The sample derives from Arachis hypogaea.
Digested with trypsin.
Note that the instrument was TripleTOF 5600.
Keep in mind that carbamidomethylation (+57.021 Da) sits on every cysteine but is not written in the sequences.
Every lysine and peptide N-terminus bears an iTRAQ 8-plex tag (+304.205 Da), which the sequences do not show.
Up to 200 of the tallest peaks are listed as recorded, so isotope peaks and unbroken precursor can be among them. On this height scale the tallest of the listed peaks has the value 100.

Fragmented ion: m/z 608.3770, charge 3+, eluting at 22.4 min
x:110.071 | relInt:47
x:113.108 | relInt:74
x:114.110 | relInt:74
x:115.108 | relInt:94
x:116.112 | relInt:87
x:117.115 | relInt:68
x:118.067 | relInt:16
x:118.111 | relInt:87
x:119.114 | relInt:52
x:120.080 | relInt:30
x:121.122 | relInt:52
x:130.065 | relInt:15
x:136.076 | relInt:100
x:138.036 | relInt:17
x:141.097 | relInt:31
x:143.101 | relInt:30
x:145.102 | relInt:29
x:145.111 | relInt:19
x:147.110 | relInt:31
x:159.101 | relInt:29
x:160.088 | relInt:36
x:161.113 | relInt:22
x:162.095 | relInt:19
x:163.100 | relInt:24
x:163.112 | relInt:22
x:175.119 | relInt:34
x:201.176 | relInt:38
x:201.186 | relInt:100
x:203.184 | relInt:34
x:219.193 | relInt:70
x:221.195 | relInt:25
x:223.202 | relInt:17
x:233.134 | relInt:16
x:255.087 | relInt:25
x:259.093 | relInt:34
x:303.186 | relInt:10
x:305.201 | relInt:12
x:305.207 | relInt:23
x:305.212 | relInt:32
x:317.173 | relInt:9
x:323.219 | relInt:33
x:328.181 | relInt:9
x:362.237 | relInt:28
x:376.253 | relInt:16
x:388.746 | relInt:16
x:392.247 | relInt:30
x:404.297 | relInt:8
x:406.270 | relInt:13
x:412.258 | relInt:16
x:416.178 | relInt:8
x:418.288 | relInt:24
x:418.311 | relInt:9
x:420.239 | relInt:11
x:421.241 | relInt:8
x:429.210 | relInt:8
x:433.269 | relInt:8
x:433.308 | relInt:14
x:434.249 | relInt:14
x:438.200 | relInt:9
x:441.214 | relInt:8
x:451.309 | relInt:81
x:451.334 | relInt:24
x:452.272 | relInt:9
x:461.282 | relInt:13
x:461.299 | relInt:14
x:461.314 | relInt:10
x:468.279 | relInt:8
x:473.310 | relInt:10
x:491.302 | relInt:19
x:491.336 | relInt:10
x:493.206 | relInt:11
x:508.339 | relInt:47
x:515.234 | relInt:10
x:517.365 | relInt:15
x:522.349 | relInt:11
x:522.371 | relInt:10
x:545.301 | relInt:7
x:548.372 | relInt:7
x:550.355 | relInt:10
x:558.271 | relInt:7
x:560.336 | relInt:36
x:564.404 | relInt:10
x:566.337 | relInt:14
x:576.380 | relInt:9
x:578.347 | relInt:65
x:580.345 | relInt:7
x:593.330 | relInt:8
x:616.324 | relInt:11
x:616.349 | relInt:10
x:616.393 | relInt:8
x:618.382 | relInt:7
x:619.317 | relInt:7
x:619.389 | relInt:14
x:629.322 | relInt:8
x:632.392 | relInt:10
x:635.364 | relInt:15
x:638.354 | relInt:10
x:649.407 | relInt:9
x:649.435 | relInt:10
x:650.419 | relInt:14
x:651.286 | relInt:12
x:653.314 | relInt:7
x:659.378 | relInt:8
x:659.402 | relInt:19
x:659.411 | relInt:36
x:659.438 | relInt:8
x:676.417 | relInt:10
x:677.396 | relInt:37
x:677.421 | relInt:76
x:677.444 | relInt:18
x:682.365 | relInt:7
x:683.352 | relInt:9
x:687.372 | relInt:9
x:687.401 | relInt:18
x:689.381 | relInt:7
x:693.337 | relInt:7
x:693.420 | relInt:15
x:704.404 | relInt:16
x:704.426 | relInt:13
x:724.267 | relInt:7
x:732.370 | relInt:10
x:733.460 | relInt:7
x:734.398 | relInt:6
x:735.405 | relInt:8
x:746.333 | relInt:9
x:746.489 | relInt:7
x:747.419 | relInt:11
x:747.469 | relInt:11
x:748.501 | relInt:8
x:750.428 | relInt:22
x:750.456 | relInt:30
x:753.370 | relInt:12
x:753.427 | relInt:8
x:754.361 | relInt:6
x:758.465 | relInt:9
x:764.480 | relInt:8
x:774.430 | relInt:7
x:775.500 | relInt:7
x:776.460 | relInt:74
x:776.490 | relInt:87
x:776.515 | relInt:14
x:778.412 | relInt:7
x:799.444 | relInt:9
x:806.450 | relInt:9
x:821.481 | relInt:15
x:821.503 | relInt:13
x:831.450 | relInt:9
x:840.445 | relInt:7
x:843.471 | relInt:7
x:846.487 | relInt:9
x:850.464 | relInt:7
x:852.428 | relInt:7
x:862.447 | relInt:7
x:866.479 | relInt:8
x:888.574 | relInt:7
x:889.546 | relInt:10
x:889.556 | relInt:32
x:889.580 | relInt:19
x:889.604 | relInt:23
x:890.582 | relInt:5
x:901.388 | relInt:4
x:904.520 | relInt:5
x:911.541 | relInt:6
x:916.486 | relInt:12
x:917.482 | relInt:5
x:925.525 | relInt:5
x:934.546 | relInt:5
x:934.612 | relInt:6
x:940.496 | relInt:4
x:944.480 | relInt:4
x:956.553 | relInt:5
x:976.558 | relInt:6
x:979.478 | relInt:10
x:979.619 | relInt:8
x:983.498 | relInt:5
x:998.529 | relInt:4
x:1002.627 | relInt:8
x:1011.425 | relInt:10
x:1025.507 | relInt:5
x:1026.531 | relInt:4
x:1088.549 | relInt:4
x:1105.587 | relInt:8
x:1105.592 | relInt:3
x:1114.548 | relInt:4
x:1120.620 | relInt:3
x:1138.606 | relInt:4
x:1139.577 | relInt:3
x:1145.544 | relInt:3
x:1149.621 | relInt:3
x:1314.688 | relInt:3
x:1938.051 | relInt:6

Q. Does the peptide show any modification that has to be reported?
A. Nope.

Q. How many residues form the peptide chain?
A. A total of 13 residues.

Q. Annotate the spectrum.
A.
508.34 → y2
693.42 → y4
750.43 → y5
821.48 → y6
392.25 → b1
578.35 → b3
677.42 → b4
776.49 → b5
889.56 → b6
433.31 → y1-H2O
473.31 → b2-H2O
560.34 → b3-H2O
659.40 → b4-H2O
758.47 → b5-H2O
550.36 → a3
305.21 → whole tag
113.11 → reporter
114.11 → reporter
115.11 → reporter
116.11 → reporter
117.12 → reporter
118.11 → reporter
119.11 → reporter
121.12 → reporter

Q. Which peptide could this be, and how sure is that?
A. SVSVVLLAGGQGK - firm

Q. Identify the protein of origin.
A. 2-C-methyl-D-erythritol 4-phosphate cytidylyltransferase, chloroplastic (Ahy_B01g056256, A0A445AYE6), residues 93 to 105.

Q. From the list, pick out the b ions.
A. b1, b3, b4, b5 and b6.